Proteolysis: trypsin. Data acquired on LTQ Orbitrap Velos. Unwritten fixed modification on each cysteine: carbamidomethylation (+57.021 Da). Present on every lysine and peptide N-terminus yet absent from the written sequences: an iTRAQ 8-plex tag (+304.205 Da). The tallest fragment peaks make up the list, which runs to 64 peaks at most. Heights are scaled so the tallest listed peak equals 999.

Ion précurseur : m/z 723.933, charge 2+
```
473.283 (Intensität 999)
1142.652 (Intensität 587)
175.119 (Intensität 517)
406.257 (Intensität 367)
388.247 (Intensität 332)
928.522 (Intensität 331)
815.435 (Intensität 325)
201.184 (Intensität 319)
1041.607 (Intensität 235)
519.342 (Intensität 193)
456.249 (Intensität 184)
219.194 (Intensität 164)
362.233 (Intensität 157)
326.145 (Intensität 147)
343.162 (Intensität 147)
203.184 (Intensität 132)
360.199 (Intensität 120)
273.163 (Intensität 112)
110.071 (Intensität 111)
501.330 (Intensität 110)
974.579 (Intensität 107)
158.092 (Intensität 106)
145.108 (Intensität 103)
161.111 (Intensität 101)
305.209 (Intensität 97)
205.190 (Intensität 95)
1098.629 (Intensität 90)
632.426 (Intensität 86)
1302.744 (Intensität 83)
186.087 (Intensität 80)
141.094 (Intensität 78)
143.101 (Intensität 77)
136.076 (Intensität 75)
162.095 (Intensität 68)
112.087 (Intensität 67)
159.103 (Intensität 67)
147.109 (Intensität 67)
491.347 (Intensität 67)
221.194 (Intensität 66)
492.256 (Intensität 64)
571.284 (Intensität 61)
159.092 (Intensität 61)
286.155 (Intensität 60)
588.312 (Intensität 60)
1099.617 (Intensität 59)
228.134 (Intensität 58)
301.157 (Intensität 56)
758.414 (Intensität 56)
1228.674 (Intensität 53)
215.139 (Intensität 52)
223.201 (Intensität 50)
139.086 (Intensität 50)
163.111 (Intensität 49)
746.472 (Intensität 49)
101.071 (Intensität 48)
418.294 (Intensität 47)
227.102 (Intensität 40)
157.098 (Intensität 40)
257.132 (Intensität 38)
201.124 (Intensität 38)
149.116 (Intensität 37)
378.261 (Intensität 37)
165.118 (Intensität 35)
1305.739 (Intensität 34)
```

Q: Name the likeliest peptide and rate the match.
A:
* TIIGGLDIGQR (prob. 99%)

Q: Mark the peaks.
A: 473.283 = y4, 175.119 = y1, 406.257 = b1, 928.522 = y9, 815.435 = y8, 1041.607 = y10, 519.342 = b2, 343.162 = internal GGLD, 360.199 = y3, 501.330 = b2-H2O, 974.579 = b7, 158.092 = y1-NH3, 632.426 = b3, 186.087 = internal GQ, 112.087 = imm R-NH3, 491.347 = a2, 571.284 = y5-NH3, 286.155 = y2-NH3, 588.312 = y5, 228.134 = internal IGG, 758.414 = y7, 746.472 = b5, 101.071 = imm Q, 378.261 = a1

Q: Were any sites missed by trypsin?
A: Zero missed sites.

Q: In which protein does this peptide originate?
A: Alpha,alpha-trehalose-phosphate synthase (UDP-forming) (PTTT1_LOCUS41635, A0A8J9XAP8), residues 363 to 373.

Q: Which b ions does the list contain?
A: b1, b2, b3, b5 and b7.